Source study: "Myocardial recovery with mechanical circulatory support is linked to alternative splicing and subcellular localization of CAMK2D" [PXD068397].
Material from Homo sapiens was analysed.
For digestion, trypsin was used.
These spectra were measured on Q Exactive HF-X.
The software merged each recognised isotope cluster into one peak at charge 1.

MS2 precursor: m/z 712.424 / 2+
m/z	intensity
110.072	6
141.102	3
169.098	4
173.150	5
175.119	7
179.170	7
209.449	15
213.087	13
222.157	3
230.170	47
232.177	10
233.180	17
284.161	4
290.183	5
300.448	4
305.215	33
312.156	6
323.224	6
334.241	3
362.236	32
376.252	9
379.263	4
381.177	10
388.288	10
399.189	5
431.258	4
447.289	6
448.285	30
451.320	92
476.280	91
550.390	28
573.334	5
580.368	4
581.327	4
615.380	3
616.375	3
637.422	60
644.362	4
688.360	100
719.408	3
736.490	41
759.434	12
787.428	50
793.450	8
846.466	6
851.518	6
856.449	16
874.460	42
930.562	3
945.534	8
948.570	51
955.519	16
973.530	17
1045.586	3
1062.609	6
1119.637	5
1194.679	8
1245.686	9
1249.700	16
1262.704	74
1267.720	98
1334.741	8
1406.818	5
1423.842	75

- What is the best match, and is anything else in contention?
  * (+304.21)-GNPDVSVK(+304.21)	99%

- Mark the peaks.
  213.087 -> int PD, 305.215 -> whole tag, 312.156 -> int PDV, 334.241 -> a1, 362.236 -> b1, 399.189 -> int PDVS, 448.285 -> a2, 451.320 -> y1, 476.280 -> b2, 550.390 -> y2, 573.334 -> b3, 637.422 -> y3, 688.360 -> b4, 736.490 -> y4, 759.434 -> a5, 787.428 -> b5, 846.466 -> a6, 851.518 -> y5, 856.449 -> b6-H2O, 874.460 -> b6, 930.562 -> y6-H2O, 945.534 -> a7, 948.570 -> y6, 955.519 -> b7-H2O, 973.530 -> b7, 1045.586 -> y7-NH3, 1062.609 -> y7, 1423.842 -> prec